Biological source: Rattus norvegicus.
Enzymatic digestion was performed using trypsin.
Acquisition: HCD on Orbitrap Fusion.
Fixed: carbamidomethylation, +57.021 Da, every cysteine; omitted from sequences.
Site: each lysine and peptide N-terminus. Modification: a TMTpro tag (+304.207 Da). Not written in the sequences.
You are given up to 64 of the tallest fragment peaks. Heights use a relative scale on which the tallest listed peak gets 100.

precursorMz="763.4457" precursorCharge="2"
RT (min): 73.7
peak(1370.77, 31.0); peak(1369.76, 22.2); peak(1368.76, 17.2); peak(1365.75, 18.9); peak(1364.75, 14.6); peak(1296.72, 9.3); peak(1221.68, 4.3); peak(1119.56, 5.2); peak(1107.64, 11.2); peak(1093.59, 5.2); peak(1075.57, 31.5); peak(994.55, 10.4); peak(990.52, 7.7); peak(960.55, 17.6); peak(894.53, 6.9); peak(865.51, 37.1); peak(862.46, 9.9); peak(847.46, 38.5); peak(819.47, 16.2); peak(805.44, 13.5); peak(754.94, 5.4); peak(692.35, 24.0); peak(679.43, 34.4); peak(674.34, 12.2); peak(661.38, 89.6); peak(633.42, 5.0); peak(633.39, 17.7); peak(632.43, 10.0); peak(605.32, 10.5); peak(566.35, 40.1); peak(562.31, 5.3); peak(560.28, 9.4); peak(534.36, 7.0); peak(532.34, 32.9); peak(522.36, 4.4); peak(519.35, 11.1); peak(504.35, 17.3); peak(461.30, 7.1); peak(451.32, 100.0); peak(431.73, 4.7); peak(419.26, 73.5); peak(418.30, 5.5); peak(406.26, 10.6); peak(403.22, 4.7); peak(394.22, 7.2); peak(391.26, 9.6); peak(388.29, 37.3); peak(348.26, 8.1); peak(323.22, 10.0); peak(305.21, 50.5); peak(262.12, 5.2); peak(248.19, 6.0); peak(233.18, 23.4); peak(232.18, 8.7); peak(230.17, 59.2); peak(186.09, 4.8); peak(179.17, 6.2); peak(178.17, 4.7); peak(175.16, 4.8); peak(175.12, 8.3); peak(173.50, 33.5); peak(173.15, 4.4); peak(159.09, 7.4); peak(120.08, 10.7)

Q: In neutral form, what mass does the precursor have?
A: It is 1524.877 Da, since (m/z − 1.00728) × 2 gives that value.

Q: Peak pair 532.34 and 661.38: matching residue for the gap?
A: The residue mass of glutamate (E) is 129.04, which matches the gap of 129.04.

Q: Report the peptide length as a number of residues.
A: A total of 7 residues.

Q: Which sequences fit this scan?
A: NLEWLDK, confident, 99%

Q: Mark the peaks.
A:
- 159.09: immonium W
- 305.21: intact tag
- 391.26: a1
- 419.26: b1
- 451.32: y1
- 504.35: a2
- 532.34: b2
- 566.35: y2
- 633.39: a3
- 661.38: b3
- 679.43: y3
- 754.94: parent-17^2
- 819.47: a4
- 847.46: b4
- 865.51: y4
- 960.55: b5
- 994.55: y5
- 1075.57: b6
- 1107.64: y6